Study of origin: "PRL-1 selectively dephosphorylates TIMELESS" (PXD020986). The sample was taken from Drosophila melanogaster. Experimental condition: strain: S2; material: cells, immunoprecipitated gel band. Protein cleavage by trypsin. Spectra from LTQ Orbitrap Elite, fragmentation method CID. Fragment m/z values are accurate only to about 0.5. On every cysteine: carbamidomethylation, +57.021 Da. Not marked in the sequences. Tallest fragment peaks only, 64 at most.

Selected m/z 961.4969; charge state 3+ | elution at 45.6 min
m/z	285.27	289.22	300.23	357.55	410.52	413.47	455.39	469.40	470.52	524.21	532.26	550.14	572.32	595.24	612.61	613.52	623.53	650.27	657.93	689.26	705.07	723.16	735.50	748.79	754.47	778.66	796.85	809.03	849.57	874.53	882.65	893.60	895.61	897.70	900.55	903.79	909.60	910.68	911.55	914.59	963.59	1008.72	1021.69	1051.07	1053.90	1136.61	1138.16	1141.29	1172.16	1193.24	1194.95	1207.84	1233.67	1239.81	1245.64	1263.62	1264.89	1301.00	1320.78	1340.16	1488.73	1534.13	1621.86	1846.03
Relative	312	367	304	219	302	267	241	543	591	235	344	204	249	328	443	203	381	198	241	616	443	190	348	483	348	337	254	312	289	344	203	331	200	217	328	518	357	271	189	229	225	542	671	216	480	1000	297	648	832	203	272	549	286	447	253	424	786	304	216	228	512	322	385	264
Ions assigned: 469.40 y5; 1263.62 y14; 689.26 y15(2+); 1008.72 b11; 1207.84 b26(2+); 1245.64 y14-H2O; 612.61 b6 or b13(2+)
Top candidate: QGQQVAPGGGQNTAIVLPQQQGAGGAPGAPK, probability 60%